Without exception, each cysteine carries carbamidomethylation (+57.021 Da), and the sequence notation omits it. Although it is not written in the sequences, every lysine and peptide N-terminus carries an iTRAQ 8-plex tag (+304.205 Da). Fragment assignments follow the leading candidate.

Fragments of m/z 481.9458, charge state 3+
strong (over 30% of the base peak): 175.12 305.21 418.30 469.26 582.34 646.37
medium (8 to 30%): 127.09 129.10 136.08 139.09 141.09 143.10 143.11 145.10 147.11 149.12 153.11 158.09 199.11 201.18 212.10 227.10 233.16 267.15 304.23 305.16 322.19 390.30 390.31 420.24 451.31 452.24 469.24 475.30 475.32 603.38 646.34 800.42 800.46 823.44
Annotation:
y1-NH3: 158.09
y1: 175.12
intact tag: 305.21
a1: 390.30
b1: 418.30
y5: 646.37
y7: 800.46
Rank 1: LPEGPPNFLR
Match probability: 90%
Calculated monoisotopic mass: 1442.8189 Da | Precursor error: -2.3 ppm | Share of listed intensity explained: 31% | Backbone bonds with an ion: 4 of 9 | Protein match: Huntingtin interacting protein 1 related (HIP1R, A0ABI7YNX3) | Residues: 282-291 | Measured neutral mass: 1442.816 Da

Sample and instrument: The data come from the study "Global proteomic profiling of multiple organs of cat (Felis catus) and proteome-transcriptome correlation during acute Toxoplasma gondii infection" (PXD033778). The sample was obtained from Felis catus. Proteins were digested with trypsin. For these measurements the instrument was TripleTOF 5600.